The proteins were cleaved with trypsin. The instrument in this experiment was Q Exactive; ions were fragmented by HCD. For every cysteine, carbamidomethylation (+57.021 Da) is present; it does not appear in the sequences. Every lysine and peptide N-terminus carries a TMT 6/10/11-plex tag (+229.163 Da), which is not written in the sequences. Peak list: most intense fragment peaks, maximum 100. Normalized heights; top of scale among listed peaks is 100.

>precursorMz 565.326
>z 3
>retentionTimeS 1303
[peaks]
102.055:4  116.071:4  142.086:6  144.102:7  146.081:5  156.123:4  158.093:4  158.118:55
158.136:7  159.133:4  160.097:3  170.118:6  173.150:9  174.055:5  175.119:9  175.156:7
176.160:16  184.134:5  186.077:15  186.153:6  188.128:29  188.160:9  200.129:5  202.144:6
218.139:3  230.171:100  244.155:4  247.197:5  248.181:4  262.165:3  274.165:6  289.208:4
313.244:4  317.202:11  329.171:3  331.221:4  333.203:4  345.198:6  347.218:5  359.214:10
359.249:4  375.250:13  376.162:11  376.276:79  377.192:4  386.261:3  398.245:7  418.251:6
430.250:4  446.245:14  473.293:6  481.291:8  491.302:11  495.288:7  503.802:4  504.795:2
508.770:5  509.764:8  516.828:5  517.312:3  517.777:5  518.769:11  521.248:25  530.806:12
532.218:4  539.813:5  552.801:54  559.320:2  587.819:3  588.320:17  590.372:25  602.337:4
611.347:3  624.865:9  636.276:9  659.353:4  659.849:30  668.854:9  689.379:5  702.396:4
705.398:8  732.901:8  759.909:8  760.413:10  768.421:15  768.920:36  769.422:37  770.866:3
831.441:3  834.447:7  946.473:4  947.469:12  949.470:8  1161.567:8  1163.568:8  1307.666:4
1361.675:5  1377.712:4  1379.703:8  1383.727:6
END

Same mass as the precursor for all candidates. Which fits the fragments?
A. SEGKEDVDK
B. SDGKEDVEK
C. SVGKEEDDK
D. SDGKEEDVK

A.

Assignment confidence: 0.99
Matched peaks: y1+ (376.276), y2+ (491.302), y3+ (590.372), y4+ (705.398), y5+ (834.447), y7++ (624.865), y8++ (689.379), b1+ (317.202), b2+ (446.245), b5++ (495.288), b6++ (552.801), b7++ (602.337), b8++ (659.849), y1-NH3+ (359.249), y2-H2O+ (473.293), a1+ (289.208), a2+ (418.251), prec-H2O+++ (559.320), GKED internal (659.353), E immonium (102.055), intact tag (230.171)